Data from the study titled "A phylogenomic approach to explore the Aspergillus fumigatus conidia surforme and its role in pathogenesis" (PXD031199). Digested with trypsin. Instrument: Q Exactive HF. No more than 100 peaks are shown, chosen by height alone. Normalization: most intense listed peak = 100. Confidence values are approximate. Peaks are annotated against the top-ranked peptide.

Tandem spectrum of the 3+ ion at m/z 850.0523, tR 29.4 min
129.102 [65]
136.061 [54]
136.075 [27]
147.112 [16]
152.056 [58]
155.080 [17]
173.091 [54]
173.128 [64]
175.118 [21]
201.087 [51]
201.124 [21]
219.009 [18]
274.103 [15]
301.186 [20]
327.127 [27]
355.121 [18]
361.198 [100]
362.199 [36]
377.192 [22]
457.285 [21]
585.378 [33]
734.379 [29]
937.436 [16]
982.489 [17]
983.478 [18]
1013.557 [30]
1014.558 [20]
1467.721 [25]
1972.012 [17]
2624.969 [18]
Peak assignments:
y1 +K	147.112
y3 +PG	301.186
y4 +R	457.285
y5 +K	585.378
y9	1013.557
y13^2	734.379
b2 +AE	201.087
y1-H2O	129.102
a2	173.091
int PND	327.127
imm Y	136.075
y9 13C	1014.558
Top candidate: AEENEYDTEPNDQGEIEKRPGK
Reliability: 90%
Runners-up: none close
PTMs: none
Calculated mass: 2547.1361 Da
Error: -0.4 ppm
Matched intensity: 42%
Cleavages seen: 7 of 21
Observed mass: 2547.135 Da